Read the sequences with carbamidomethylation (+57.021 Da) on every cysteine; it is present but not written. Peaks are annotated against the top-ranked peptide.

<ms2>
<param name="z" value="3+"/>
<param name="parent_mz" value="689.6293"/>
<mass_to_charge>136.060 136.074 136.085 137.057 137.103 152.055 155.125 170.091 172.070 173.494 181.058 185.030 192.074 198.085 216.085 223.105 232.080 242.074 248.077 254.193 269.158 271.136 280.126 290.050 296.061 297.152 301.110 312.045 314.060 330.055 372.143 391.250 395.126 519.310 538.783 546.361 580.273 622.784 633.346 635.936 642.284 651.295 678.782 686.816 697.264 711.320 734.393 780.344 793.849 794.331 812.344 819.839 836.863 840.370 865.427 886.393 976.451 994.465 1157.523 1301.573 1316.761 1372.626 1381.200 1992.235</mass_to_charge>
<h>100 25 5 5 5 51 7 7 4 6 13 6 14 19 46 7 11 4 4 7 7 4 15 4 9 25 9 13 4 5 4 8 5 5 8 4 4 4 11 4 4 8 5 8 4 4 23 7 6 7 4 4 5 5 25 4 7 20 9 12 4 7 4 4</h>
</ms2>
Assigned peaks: y1 at 155.125 | y2 at 254.193 | y3 at 391.250 | y4 at 519.310 | y5 at 633.346 | y6 at 734.393 | y7 at 865.427 | y8 at 994.465 | y9 at 1157.523 | y10++ at 622.784 | y11 at 1301.573 | y11++ at 651.295 | y12 at 1372.626 | y12++ at 686.816 | y15++ at 836.863 | y16++ at 886.393 | b2 at 296.061 | b3 at 395.126 | y8-H2O at 976.451 | y11-H2O++ at 642.284 | b2-H3PO4 at 198.085 | b3-H3PO4 at 297.152 | b9-H3PO4 at 812.344 | int VNG at 271.136 | int NGE at 301.110 | int NGEA at 372.143 | immonium Y at 136.074
Peptide call: S[+79.9663]QVNGEAGSYEMTNQHVK[+8.0142]
How sure: almost certain
Mods: phosphorylation on S1 and a heavy SILAC label on K18; Formula: C75[13C]6H128N23[15N]2O34PS; Monoisotopic mass: 2065.8656 Da; Intensity explained: 40%; Bond coverage: 14 of 17; Measured neutral mass: 2065.866 Da

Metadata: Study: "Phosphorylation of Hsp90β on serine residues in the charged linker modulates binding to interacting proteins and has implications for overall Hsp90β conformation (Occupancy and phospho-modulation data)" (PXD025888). Sample organism: Homo sapiens. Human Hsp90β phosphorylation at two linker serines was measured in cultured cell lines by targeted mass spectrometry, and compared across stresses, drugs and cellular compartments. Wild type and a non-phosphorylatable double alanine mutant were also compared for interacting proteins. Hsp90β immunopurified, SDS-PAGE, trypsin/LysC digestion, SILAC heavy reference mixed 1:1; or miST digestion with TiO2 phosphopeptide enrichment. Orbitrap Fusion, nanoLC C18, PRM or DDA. Measured on Orbitrap Fusion.